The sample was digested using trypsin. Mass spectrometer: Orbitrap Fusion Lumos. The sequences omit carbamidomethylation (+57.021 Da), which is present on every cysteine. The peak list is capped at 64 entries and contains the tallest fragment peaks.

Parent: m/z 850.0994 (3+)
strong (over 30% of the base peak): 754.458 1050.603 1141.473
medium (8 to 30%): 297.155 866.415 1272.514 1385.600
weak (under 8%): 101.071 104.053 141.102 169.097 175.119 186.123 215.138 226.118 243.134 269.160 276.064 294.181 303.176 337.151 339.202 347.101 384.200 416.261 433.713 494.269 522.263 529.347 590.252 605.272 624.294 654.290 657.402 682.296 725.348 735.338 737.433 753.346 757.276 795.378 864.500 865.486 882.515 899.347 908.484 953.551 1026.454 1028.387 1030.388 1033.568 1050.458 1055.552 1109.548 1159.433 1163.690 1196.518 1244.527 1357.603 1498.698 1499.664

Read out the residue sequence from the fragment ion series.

Precursor m/z 850.0994 at 3+ works out to 2547.276 Da neutral mass.

y series, C-terminal end first, starting from the mass of water plus a proton (19.018):
y1 175.119: +156.101 = R
y2 303.176: +128.057 = Q
y3 416.261: +113.085 = L/I
y4 529.347: +113.086 = L/I
y5 657.402: +128.055 = Q
y6 754.458: +97.056 = P
y7 882.515: +128.057 = Q
y8 953.551: +71.036 = A
y9 1050.603: +97.052 = P
y10 1163.690: +113.087 = L/I
Gap from the last y ion to MH+: 1384.59 = a gap, not read here

Stepping through the b ions from the N-terminus, beginning from a proton (1.007):
b2 243.134: +242.127 = a gap that may be E + L/I, or K + N (this step gives no order)
b 522.263: +279.129 = a gap, not read here
b 682.296: +160.033 = C(+57.02)
b 795.378: +113.082 = L/I
b 866.415: +71.037 = A
b 1026.454: +160.039 = C(+57.02)
b 1141.473: +115.019 = D
b 1272.514: +131.041 = M
b 1385.600: +113.086 = L/I
b 1498.698: +113.098 = L/I

Reading, N- to C-terminus: <gap 242.127><gap 279.129>CLACDMLLPAQPQLLQR (unresolved stretches are given as masses). Each L may be isoleucine.

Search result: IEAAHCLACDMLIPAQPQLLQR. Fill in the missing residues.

Gap 242.127 -> IE (242.127)
Gap 279.129 -> AAH (279.133)
The whole peptide comes to 2547.276 Da, against 2547.276 measured.

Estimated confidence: 99%
Peak identities: immonium Q = 101.071, immonium M = 104.053, internal PA-CO = 141.102, internal PA = 169.097, y1 = 175.119, a2 = 215.138, internal QP = 226.118, b2 = 243.134, internal CD = 276.064, internal PAQ = 297.155, y2 = 303.176, internal PQL = 339.202, internal ACD = 347.101, y3 = 416.261, b8²⁺ = 433.713, a5 = 494.269, b5 = 522.263, y4 = 529.347, y5 = 657.402, b6 = 682.296, y6-NH3 = 737.433, y6 = 754.458, b7 = 795.378, y7-NH3 = 865.486, b8 = 866.415, y7 = 882.515, y8 = 953.551, b9 = 1026.454, y9-NH3 = 1033.568, y9 = 1050.603, y19-NH3²⁺ = 1109.548, b10 = 1141.473, y10 = 1163.690, a11 = 1244.527, b11 = 1272.514, a12 = 1357.603, b12 = 1385.600, b13 = 1498.698